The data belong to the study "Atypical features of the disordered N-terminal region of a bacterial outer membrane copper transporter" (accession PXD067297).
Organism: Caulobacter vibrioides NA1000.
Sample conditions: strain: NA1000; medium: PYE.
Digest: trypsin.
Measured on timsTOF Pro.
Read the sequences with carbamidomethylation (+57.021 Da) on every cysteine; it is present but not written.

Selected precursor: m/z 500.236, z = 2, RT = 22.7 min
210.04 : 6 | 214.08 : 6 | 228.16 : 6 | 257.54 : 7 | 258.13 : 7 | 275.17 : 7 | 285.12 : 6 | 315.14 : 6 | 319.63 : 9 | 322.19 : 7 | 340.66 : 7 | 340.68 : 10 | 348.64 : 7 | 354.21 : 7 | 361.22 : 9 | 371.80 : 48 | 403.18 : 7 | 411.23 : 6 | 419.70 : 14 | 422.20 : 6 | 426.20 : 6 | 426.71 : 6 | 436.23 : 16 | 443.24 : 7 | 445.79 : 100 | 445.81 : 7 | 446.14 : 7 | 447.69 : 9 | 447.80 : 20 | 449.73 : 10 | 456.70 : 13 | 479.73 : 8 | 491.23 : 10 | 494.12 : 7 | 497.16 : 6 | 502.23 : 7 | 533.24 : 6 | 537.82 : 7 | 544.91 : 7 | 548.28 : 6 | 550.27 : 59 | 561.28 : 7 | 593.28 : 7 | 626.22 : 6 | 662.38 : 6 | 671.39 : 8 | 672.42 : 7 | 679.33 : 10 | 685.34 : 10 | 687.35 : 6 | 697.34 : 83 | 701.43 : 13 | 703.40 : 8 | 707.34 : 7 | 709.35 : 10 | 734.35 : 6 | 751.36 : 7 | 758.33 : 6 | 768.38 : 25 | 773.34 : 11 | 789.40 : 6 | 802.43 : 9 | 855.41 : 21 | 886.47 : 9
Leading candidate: GSSAFNNFR
Confidence in the match: firm
Alternatives: nothing close
PTMs: none | Molecular formula: C43H62N14O14 | Calculated mass: 998.4570 Da | Intensity explained: 33% | Backbone bonds with an ion: 6 of 8 | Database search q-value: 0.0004 | Protein's organism: Caulobacter vibrioides | Measured neutral mass: 998.457 Da | Order not shown by the fragments: G1-S2, F8-R9
What each peak is:
210.04 : 6 <n/a> | 214.08 : 6 <b3-H2O> | 228.16 : 6 <n/a> | 257.54 : 7 <n/a> | 258.13 : 7 <n/a> | 275.17 : 7 <n/a> | 285.12 : 6 <b4-H2O> | 315.14 : 6 <n/a> | 319.63 : 9 <n/a> | 322.19 : 7 <y2> | 340.66 : 7 <y5-NH3^2> | 340.68 : 10 <n/a> | 348.64 : 7 <n/a> | 354.21 : 7 <n/a> | 361.22 : 9 <n/a> | 371.80 : 48 <n/a> | 403.18 : 7 <n/a> | 411.23 : 6 <n/a> | 419.70 : 14 <y7-NH3^2> | 422.20 : 6 <n/a> | 426.20 : 6 <n/a> | 426.71 : 6 <n/a> | 436.23 : 16 <y3> | 443.24 : 7 <n/a> | 445.79 : 100 <n/a> | 445.81 : 7 <n/a> | 446.14 : 7 <n/a> | 447.69 : 9 <n/a> | 447.80 : 20 <n/a> | 449.73 : 10 <n/a> | 456.70 : 13 <n/a> | 479.73 : 8 <n/a> | 491.23 : 10 <precursor-H2O^2> | 494.12 : 7 <n/a> | 497.16 : 6 <n/a> | 502.23 : 7 <n/a> | 533.24 : 6 <y4-NH3> | 537.82 : 7 <n/a> | 544.91 : 7 <n/a> | 548.28 : 6 <n/a> | 550.27 : 59 <y4> | 561.28 : 7 <n/a> | 593.28 : 7 <n/a> | 626.22 : 6 <n/a> | 662.38 : 6 <n/a> | 671.39 : 8 <n/a> | 672.42 : 7 <n/a> | 679.33 : 10 <n/a> | 685.34 : 10 <n/a> | 687.35 : 6 <n/a> | 697.34 : 83 <y5> | 701.43 : 13 <n/a> | 703.40 : 8 <n/a> | 707.34 : 7 <n/a> | 709.35 : 10 <n/a> | 734.35 : 6 <n/a> | 751.36 : 7 <n/a> | 758.33 : 6 <n/a> | 768.38 : 25 <y6> | 773.34 : 11 <n/a> | 789.40 : 6 <n/a> | 802.43 : 9 <n/a> | 855.41 : 21 <y7> | 886.47 : 9 <n/a>